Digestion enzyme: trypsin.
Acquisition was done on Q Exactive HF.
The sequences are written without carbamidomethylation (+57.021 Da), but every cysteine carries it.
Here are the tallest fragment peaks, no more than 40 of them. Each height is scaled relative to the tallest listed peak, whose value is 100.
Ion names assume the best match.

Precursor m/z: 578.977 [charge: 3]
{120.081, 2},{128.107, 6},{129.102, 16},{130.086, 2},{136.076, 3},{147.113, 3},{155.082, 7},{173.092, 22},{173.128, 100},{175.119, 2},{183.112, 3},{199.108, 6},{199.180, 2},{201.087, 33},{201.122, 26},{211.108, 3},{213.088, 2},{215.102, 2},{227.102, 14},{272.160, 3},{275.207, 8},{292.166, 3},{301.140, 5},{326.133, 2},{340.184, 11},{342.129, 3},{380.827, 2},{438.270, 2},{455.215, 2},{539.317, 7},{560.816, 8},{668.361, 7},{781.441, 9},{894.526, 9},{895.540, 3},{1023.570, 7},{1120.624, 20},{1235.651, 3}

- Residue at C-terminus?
  K = lysine.

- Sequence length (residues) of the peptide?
  The peptide has 15 residues.

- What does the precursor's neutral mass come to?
  Subtract 1.00728 from the m/z and multiply the result by 3: 1733.909 Da.

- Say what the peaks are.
  147.113 is y1 +K; 275.207 is y2 +K; 438.270 is y3 +Y; 539.317 is y4 +T; 668.361 is y5 +E; 781.441 is y6 +L; 894.526 is y7 +L; 1023.570 is y8 +E; 1120.624 is y9 +P; 560.816 is y9^2; 1235.651 is y10 +D; 201.122 is b2 +SL; 272.160 is b3 +A; 129.102 is y1-18; 130.086 is y1-17; 183.112 is b2-18; 173.128 is a2; 173.092 is int. AE-28; 199.108 is int. PE-28; 201.087 is int. AE; 213.088 is int. DP; 215.102 is int. VD; 227.102 is int. PE; 292.166 is int. YK; 340.184 is int. PEL; 342.129 is int. DPE; 455.215 is int. DPEL; 136.076 is imm. Y

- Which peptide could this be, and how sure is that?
  1. SLAEVDPELLETYKK (prob. 0.99)

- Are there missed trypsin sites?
  missed=1; after K14.

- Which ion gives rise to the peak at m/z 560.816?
  The peak at m/z 560.816 is the ion y9^2, which here means the last 9 residues (PELLETYKK), charge 2+.

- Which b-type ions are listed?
  b2 and b3.